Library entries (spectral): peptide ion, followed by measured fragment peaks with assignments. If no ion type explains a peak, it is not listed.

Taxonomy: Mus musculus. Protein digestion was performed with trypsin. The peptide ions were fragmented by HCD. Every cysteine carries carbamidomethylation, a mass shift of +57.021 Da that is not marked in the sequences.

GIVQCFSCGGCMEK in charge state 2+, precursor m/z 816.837
- m/z 101.071 (100) imm Q
- m/z 102.055 (9) imm E
- m/z 120.081 (19) imm F
- m/z 129.102 (29) y1-H2O+
- m/z 130.086 (22) y1-NH3+
- m/z 133.043 (20) imm C(cam)
- m/z 143.118 (71) a2+
- m/z 147.113 (29) y1+
- m/z 171.113 (67) b2+
- m/z 258.145 (18) y2-H2O+
- m/z 270.181 (17) b3+
- m/z 275.081 (15) int. CGG
- m/z 276.156 (10) y2+
- m/z 407.195 (16) y3+
- m/z 567.228 (13) y4+
- m/z 624.249 (15) y5+
- m/z 681.270 (35) y6+
- m/z 841.299 (26) y7+
- m/z 928.332 (47) y8+
- m/z 1075.400 (26) y9+
- m/z 1235.431 (24) y10+
- m/z 1346.459 (7) y11-NH3+
- m/z 1347.458 (8) y11-NH3+ isotope
Estimated confidence: confident

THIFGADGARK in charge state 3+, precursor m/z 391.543
- m/z 101.072 (10) int. GA-CO
- m/z 110.072 (85) imm H
- m/z 112.087 (5) imm R-NH3
- m/z 120.081 (69) imm F
- m/z 129.066 (8) int. GA
- m/z 129.103 (48) y1-H2O+
- m/z 130.087 (20) y1-NH3+
- m/z 145.061 (3) int. DG-CO
- m/z 147.113 (20) y1+
- m/z 173.056 (3) int. DG
- m/z 177.102 (4) int. FG-CO
- m/z 187.629 (6) y3++
- m/z 205.098 (9) int. FG
- m/z 211.119 (11) a2+
- m/z 216.140 (40) y4++
- m/z 221.104 (12) b2-H2O+
- m/z 223.156 (17) int. HI-CO
- m/z 233.165 (17) int. IF-CO
- m/z 239.114 (100) b2+
- m/z 244.093 (4) int. GAD
- m/z 251.151 (12) int. HI
- m/z 261.159 (5) int. IF
- m/z 264.649 (6) y5-H2O++
- m/z 273.654 (10) y5++
- m/z 285.167 (7) int. GAR
- m/z 286.187 (7) y2-NH3+
- m/z 300.168 (3) y6-H2O++
- m/z 303.214 (8) y2+
- m/z 309.172 (5) y6++
- m/z 318.180 (6) int. IFG
- m/z 334.187 (5) b3-H2O+
- m/z 337.683 (6) y7++
- m/z 352.198 (31) b3+
- m/z 374.252 (10) y3+
- m/z 400.194 (5) b8++
- m/z 411.217 (7) y8++
- m/z 414.246 (8) y4-NH3+
- m/z 431.273 (77) y4+
- m/z 455.238 (4) int. HIFG
- m/z 528.291 (14) y5-H2O+
- m/z 538.276 (4) b5-H2O+
- m/z 546.300 (32) y5+
- m/z 556.288 (17) b5+
- m/z 599.328 (4) y6-H2O+
- m/z 617.337 (8) y6+
- m/z 627.325 (5) b6+
- m/z 656.348 (7) y7-H2O+
- m/z 674.358 (28) y7+
- m/z 803.416 (4) y8-H2O+
- m/z 821.427 (12) y8+
Estimated confidence: confident

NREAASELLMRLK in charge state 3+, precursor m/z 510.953
- m/z 102.055 (35) imm E
- m/z 104.053 (5) imm M
- m/z 129.102 (21) y1-H2O+
- m/z 130.086 (19) y1-NH3+
- m/z 147.113 (20) y1+
- m/z 189.087 (4) int. SE-CO
- m/z 199.071 (10) int. SE-H2O
- m/z 199.181 (9) int. LL-CO
- m/z 217.082 (10) int. SE
- m/z 217.135 (6) int. LM-CO
- m/z 227.175 (4) int. LL
- m/z 245.129 (6) int. LM
- m/z 254.125 (7) b2-NH3+
- m/z 260.197 (5) y2+
- m/z 271.152 (7) b2+
- m/z 288.149 (7) int. MR
- m/z 315.153 (4) b6++
- m/z 330.715 (11) y5++
- m/z 370.670 (7) b7-H2O++
- m/z 383.168 (4) b3-NH3+
- m/z 387.257 (5) y6++
- m/z 399.271 (4) y3-NH3+
- m/z 400.194 (10) b3+
- m/z 401.234 (12) int. LMR
- m/z 416.298 (14) y3+
- m/z 443.236 (6) a4+
- m/z 454.205 (4) b4-NH3+
- m/z 471.231 (26) b4+
- m/z 514.273 (17) a5+
- m/z 514.317 (7) int. LLMR
- m/z 525.244 (5) b5-NH3+
- m/z 529.328 (4) y4-H2O+
- m/z 530.311 (10) y4-NH3+
- m/z 542.268 (39) b5+
- m/z 547.339 (82) y4+
- m/z 601.305 (10) a6+
- m/z 611.290 (30) b6-H2O+
- m/z 629.300 (31) b6+
- m/z 636.329 (7) b11++
- m/z 643.397 (10) y5-NH3+
- m/z 660.423 (100) y5+
- m/z 730.347 (32) a7+
- m/z 740.332 (7) b7-H2O+
- m/z 741.317 (5) b7-NH3+
- m/z 758.343 (95) b7+
- m/z 773.507 (40) y6+
- m/z 843.431 (11) a8+
- m/z 871.427 (22) b8+
- m/z 884.540 (5) y7-H2O+
- m/z 902.549 (7) y7+
- m/z 989.583 (5) y8+
Estimated confidence: confident

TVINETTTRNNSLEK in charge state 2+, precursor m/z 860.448
- m/z 129.102 (27) y1-H2O+
- m/z 130.086 (15) y1-NH3+
- m/z 147.113 (21) y1+
- m/z 173.128 (100) a2+
- m/z 183.113 (4) b2-H2O+
- m/z 201.123 (69) b2+
- m/z 228.134 (14) int. IN
- m/z 243.133 (2) int. LE
- m/z 244.093 (8) int. NE
- m/z 258.145 (24) y2-H2O+
- m/z 276.155 (12) y2+
- m/z 314.207 (9) b3+
- m/z 357.176 (9) int. INE
- m/z 428.251 (3) b4+
- m/z 476.271 (4) y4+
- m/z 704.349 (3) y6+
- m/z 760.387 (10) y13++
- m/z 843.429 (3) y7-NH3+
- m/z 851.935 (3) precursor-NH3++
- m/z 1062.546 (5) y9+
- m/z 1163.598 (15) y10+
- m/z 1292.638 (4) y11+
- m/z 1389.644 (4) y12-NH3+
- m/z 1406.680 (15) y12+
- m/z 1519.748 (10) y13+
- m/z 1573.762 (4) b14+
Estimated confidence: confident